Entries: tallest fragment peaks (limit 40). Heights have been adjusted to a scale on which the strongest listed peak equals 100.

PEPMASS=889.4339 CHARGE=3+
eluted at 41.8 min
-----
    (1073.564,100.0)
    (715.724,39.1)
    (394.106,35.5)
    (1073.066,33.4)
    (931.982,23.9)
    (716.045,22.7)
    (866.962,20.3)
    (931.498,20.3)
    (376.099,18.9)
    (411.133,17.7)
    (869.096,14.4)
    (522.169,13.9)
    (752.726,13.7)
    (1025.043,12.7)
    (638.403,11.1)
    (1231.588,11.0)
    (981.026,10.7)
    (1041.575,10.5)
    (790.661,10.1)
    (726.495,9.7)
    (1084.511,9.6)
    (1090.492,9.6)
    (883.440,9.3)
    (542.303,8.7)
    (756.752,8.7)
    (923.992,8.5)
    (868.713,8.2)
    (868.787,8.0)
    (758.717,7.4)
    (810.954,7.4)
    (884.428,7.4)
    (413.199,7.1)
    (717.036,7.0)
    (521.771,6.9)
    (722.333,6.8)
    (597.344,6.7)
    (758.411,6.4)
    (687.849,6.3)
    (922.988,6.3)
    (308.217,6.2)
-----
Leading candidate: C(pyrocam)SYQPSVEGVHM(ox)VHVTFAGVPIPR (40%); or other (60%)
Measured neutral mass: 2665.280 Da
Peak annotations:
y6: 638.403
y11 2+: 597.344
y16 2+: 866.962
y17 2+: 931.498
y18 2+: 981.026
y20 2+: 1073.066
b3: 394.106
b4: 522.169
y17-NH3 2+: 922.988
b3-H2O: 376.099
precursor-H2O 3+: 883.440

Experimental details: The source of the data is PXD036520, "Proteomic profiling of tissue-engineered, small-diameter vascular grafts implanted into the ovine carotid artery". The sample was obtained from Ovis aries. The proteins were cleaved with trypsin. Mass spectrometer used: timsTOF Pro.